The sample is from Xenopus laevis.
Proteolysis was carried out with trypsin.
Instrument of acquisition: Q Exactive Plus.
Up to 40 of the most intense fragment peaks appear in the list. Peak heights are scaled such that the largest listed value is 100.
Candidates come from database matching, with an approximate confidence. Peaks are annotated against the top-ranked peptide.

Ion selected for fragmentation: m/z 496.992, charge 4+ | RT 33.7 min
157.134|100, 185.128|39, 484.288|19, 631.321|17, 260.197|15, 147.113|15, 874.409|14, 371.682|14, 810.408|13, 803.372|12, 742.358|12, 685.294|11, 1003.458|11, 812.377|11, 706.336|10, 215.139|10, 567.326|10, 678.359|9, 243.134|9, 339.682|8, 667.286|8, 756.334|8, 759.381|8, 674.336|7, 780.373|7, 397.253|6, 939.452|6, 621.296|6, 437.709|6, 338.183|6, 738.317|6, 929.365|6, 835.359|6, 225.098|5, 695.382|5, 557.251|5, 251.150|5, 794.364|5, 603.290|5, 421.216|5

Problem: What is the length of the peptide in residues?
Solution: A total of 17 residues.

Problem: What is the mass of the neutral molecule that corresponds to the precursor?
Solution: 1983.939 Da, i.e. (m/z − 1.00728) × 4.

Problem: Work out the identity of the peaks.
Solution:
147.113: y1
157.134: a2
185.128: b2
215.139: internal TL
225.098: internal SH
243.134: internal IE
251.150: internal HL
260.197: y2
338.183: internal SHL
371.682: y6-NH3++
397.253: y3
437.709: y7++
484.288: y4
567.326: y5-CH4SO
631.321: y5
674.336: y12-CH4SO++
695.382: y6-CH4SO
706.336: y12++
742.358: y6-NH3
759.381: y6
810.408: y7-CH4SO
874.409: y7
939.452: y8-CH4SO
1003.458: y8

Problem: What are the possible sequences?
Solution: IAIEM(+15.99)HGTLEDQM(+15.99)SHLK (prob. 0.99)

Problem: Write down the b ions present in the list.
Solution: b2.